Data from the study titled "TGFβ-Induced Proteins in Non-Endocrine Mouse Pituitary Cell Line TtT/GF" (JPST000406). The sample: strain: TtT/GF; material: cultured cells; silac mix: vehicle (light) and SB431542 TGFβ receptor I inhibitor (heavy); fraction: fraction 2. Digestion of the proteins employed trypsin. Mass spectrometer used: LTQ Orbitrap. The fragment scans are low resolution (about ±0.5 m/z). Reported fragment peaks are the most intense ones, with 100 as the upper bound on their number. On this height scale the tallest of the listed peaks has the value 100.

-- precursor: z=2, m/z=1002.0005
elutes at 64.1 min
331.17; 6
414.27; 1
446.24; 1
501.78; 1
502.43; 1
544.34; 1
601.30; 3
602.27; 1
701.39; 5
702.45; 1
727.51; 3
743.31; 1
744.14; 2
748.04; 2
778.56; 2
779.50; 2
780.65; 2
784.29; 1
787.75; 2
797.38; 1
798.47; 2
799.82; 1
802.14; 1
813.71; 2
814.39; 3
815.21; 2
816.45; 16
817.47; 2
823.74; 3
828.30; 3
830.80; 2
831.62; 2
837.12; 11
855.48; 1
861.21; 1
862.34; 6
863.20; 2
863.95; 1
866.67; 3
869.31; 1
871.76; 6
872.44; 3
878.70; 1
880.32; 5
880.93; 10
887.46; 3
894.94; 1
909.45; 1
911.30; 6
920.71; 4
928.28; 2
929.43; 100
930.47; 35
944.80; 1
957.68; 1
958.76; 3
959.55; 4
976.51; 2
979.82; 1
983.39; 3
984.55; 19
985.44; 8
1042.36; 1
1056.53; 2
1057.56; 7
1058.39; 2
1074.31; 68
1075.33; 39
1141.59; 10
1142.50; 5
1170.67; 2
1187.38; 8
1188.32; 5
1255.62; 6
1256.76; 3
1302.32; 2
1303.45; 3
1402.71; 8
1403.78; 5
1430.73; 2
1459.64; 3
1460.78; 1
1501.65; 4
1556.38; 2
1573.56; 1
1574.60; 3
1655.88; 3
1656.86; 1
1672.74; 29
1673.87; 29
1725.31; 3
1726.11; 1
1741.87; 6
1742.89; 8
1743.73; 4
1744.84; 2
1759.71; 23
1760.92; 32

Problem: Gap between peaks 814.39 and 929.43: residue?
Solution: For a gap of 115.04, the match is aspartate (D), with residue mass 115.03.

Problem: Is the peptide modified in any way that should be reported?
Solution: Yes, a heavy SILAC label on K1, carbamidomethylation on C3 and a heavy SILAC label on K17.

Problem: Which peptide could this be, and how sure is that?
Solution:
#1 K[+6.0201]FC[+57.0215]TTGIDGAMTIWDFK[+6.0201] (confidence 0.95)

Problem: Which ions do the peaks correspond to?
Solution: 929.43 b8, 1074.31 y9, 1075.33 y9 M+1, 930.47 b8 M+1, 1402.71 b13, 911.30 b8-H2O, 701.39 b6, 1403.78 b13 M+1, 814.39 b7, 601.30 y4, 1170.67 b11-H2O, 602.27 y4 M+1, 702.45 b6 M+1

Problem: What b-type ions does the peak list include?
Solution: b6, b7, b8 and b13.

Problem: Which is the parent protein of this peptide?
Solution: Actin-related protein 2/3 complex subunit 1A (Arpc1a, Q9R0Q6), residues 342 to 358.

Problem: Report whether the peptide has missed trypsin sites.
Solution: Missed cleavages: none.

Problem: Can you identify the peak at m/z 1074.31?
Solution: The identity of the m/z 1074.31 peak is y9: the last 9 residues (GAMTIWDFK), charge 1+.